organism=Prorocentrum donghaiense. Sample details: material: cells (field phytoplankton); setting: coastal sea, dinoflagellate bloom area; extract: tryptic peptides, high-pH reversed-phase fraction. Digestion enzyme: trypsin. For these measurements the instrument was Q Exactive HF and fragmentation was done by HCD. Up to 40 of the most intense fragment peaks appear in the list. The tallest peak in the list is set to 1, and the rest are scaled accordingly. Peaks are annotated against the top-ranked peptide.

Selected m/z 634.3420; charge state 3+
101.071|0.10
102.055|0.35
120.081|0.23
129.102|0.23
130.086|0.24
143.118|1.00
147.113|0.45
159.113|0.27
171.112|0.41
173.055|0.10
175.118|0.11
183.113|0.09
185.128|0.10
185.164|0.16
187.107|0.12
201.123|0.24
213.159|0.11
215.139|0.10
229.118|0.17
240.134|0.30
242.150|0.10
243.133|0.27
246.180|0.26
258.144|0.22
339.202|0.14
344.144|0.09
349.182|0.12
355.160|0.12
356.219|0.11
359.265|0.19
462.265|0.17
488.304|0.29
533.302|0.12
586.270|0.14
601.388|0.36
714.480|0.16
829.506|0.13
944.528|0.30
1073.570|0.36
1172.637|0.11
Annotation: immonium Q (101.071), immonium E (102.055), y1 (175.118), b2 (185.128), y3 (349.182), y4 (462.265), y5 (533.302)
Peptide call: IAQLQVQIEEDTAISSR
Confidence: highly likely
Backbone bonds with an ion: 5 of 16; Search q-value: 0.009